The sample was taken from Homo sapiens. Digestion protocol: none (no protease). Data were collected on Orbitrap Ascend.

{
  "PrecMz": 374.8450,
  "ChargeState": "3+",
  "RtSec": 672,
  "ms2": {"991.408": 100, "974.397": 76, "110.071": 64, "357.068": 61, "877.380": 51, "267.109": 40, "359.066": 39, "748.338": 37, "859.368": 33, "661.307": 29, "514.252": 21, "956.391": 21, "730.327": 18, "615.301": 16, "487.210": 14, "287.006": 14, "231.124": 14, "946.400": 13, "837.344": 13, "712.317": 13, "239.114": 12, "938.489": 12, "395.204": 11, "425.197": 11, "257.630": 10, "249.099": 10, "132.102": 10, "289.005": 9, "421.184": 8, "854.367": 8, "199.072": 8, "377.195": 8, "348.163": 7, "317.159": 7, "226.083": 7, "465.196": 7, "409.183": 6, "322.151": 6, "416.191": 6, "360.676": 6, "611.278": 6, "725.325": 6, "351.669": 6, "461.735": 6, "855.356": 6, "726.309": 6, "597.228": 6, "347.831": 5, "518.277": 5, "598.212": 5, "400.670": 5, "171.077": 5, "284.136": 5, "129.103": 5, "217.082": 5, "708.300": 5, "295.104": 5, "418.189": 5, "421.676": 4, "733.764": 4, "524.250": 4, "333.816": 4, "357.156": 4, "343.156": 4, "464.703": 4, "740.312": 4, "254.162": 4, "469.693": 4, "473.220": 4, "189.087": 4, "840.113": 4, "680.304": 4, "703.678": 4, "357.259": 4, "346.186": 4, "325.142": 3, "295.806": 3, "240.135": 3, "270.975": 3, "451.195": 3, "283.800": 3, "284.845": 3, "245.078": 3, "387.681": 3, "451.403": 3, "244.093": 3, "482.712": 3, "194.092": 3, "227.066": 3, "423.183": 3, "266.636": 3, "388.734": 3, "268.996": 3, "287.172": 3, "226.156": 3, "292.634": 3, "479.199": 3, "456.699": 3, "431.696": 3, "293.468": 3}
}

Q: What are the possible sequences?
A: HEKHESENL
Probability: 0.99

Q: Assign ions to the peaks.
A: 110.07 = immonium H, 132.10 = y(1), 189.09 = int(ES-CO), 199.07 = int(ES-H2O), 217.08 = int(ES), 226.08 = int(EN-H2O), 239.11 = a(2), 244.09 = int(EN), 249.10 = b(2)-H2O, 257.63 = b(4)-H2O²⁺, 266.64 = b(4)²⁺, 267.11 = b(2), 322.15 = b(5)-H2O²⁺, 377.20 = b(3)-H2O, 395.20 = b(3), 487.21 = b(8)-H2O²⁺, 514.25 = b(4)-H2O, 524.25 = int(EKHE), 661.31 = b(5), 730.33 = b(6)-H2O, 748.34 = b(6), 859.37 = b(7)-H2O, 877.38 = b(7), 974.40 = b(8)-NH3

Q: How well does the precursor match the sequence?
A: The calculated m/z comes out at 374.8440, for an error of +2.7 ppm.

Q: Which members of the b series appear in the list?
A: b2, b3, b4, b5, b6 and b7.

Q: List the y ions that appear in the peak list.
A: y1.

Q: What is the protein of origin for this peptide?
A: Collagen alpha-2(VI) chain (COL6A2, P12110), residues 764 to 772.